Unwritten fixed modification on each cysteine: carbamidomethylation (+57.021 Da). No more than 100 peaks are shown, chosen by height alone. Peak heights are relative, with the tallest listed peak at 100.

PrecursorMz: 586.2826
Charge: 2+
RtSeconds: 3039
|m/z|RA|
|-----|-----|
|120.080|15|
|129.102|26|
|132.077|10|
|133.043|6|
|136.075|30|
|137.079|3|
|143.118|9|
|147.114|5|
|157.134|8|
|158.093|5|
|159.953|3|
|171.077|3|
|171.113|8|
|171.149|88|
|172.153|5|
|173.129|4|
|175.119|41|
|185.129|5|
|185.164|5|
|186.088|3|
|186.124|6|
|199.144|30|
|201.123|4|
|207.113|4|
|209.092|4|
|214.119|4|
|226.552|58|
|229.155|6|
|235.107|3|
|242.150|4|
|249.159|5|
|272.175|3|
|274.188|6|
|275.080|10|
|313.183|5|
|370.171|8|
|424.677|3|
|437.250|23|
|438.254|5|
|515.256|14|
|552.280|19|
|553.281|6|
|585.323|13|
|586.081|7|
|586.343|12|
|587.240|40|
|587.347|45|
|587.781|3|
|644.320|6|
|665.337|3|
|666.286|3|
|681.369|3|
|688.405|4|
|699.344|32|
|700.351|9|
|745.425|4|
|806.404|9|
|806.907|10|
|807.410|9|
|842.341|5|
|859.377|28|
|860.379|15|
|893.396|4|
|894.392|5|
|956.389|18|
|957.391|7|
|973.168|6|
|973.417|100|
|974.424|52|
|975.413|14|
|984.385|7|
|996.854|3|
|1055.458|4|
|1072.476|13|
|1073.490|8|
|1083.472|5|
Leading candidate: VVNCFDYVR
Certainty: very high
Modifications: only the fixed ones
Formula: C52H78N14O15S
Precursor error: +1.3 ppm
Explained intensity: 58%
Cleavages seen: 8 of 8
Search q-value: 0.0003
Protein match: Alanine racemase (alr, A0ABX5QS59)
Residues whose order the peaks leave open: none
Peaks accounted for: 120.080: imm(F), 133.043: imm(C(cam)), 136.075: imm(Y), 137.079: imm(Y) M+1, 158.093: y1-NH3, 171.149: a2, 172.153: a2 M+1, 175.119: y1, 186.124: internal VN-CO, 199.144: b2, 214.119: internal VN, 274.188: y2, 275.080: internal NC, 313.183: b3, 437.250: y3, 438.254: y3 M+1, 552.280: y4, 553.281: y4 M+1, 699.344: y5, 700.351: y5 M+1, 842.341: y6-NH3, 859.377: y6, 860.379: y6 M+1, 956.389: y7-NH3, 957.391: y7-NH3 M+1, 973.417: y7, 974.424: y7 M+1, 1055.458: y8-NH3, 1072.476: y8

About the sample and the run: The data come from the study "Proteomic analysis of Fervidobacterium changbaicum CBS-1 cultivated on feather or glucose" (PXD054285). The sample was prepared from Fervidobacterium changbaicum. The sample: strain: CBS-1; genome: CP026721. The digestion used trypsin. Instrument = Orbitrap Exploris 480.